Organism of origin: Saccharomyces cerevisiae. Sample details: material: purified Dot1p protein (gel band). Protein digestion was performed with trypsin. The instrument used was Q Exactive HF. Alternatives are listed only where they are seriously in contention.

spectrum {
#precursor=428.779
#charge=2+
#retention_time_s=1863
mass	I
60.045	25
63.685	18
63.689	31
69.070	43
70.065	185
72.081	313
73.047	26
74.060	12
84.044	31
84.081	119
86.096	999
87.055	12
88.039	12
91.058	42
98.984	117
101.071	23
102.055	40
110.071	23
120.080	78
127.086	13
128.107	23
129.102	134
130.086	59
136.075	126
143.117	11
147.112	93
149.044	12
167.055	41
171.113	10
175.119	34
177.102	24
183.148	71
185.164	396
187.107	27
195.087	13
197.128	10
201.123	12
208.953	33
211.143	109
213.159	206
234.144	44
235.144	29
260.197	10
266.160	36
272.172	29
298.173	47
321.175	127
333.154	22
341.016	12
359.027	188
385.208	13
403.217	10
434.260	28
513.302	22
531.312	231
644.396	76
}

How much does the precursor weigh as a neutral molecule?
Neutral mass: 855.543 Da; formula: (m/z − 1.00728) × 2.

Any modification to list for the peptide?
None.

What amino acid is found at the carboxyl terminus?
Lysine, i.e. K.

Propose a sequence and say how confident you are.
IVIPLSSK (99%)

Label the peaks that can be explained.
86.096: imm(L/I), 185.164: a2, 72.081: imm(V), 531.312: y5, 213.159: b2, 70.065: imm(P), 129.102: y1-H2O, 321.175: y3, 84.081: imm(K-NH3), 211.143: internal IP, 147.112: y1, 644.396: y6, 183.148: internal IP-CO, 130.086: y1-NH3, 298.173: internal PLS, 234.144: y2, 266.160: y5++, 434.260: y4, 60.045: imm(S), 513.302: y5-H2O, 385.208: internal PLSS, 201.123: internal LS

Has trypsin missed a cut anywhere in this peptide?
The peptide contains none.

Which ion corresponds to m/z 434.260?
The ion y4 accounts for m/z 434.260: the last 4 residues (LSSK), charge 1+.

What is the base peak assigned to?
m/z 86.096 = imm(L/I); the immonium ion of leucine or isoleucine.